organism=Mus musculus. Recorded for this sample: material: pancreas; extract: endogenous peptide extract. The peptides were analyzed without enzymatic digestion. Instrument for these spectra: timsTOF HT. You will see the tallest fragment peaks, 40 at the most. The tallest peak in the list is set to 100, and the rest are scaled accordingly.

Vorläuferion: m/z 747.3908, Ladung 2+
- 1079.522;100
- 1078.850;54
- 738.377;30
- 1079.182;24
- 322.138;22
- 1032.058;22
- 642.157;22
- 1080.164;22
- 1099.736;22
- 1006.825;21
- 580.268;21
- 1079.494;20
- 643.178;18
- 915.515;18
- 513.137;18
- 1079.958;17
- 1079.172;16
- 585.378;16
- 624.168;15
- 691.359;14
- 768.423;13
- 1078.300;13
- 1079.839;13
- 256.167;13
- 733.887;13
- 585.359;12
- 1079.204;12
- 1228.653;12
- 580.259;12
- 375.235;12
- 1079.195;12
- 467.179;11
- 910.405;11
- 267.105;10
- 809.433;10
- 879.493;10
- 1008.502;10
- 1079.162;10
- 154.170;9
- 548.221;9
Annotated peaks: 267.105 is b2 | 375.235 is y3 | 580.268 is b5 | 585.378 is y5 | 738.377 is precursor-H2O++
Call: HEAEISNQPLSRL (prob. 0.90)
Precursor error: +2.4 ppm; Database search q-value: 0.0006; Protein match: CUB and zona pellucida-like domain-containing protein 1 (Cuzd1, P70412); Position in protein: 557-569; Protein's organism: Mus musculus; Observed mass: 1492.767 Da; Residues whose order the peaks leave open: H1-E2, A3-I5, S6-Q8, P9-L10, S11-L13